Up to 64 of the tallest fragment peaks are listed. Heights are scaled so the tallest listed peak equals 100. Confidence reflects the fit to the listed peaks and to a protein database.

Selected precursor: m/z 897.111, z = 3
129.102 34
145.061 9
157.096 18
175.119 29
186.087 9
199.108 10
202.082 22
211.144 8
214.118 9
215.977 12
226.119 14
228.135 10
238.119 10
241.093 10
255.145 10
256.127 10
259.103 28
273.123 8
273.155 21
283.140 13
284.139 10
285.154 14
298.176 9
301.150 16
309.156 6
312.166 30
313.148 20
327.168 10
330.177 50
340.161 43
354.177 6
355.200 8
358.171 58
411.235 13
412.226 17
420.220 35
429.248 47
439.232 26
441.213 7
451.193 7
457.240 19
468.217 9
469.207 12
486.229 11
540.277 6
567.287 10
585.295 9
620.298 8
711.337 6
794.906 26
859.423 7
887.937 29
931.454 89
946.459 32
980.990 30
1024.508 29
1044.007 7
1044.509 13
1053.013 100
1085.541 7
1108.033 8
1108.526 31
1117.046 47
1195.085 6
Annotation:
m/z 175.119: y1 +R
m/z 420.220: y4 +SSA
m/z 620.298: y6 +AE
m/z 946.459: y10
m/z 794.906: y16++
m/z 859.423: y17++ +E
m/z 887.937: y18++ +G
m/z 931.454: y19++ +S
m/z 980.990: y20++ +V
m/z 1024.508: y21++ +S
m/z 1053.013: y22++ +G
m/z 1117.046: y23++ +Q
m/z 1195.085: y25++ +GV
m/z 157.096: b2 +VG
m/z 301.150: b4 +SG
m/z 358.171: b5 +G
m/z 457.240: b6 +V
m/z 585.295: b7 +Q
m/z 1085.541: y11-NH3
m/z 1044.007: y22-H2O++
m/z 1044.509: y22-NH3++
m/z 1108.033: y23-H2O++
m/z 1108.526: y23-NH3++
m/z 226.119: b3-H2O
m/z 283.140: b4-H2O
m/z 340.161: b5-H2O
m/z 439.232: b6-H2O
m/z 567.287: b7-H2O
m/z 711.337: b9-H2O
m/z 129.102: a2
m/z 273.155: a4
m/z 330.177: a5
m/z 429.248: a6
m/z 145.061: internal-GS
m/z 186.087: internal-QG
m/z 202.082: internal-SN
m/z 214.118: internal-GGV
m/z 228.135: internal-VQ
m/z 259.103: internal-GSGG
m/z 285.154: internal-GVQ
m/z 327.168: internal-GPAT
Candidate peptides:
1. VGSGGVQGSVSGESNTALRGPATAESSAR | 99%
PTMs: none; Elemental formula: C107H181N37O44; Cleavages seen: 15 of 28; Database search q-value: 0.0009; Measured neutral mass: 2688.311 Da; Residues whose order the peaks leave open: V1-G2, S3-G4, S14-R19, G20-T23, A24-E25, S26-A28

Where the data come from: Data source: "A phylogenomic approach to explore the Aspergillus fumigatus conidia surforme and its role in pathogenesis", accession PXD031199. Experimental condition: material: conidial surface peptides (trypsin shaving); medium: potato dextrose agar. The sample was digested using trypsin. Spectra from Q Exactive HF.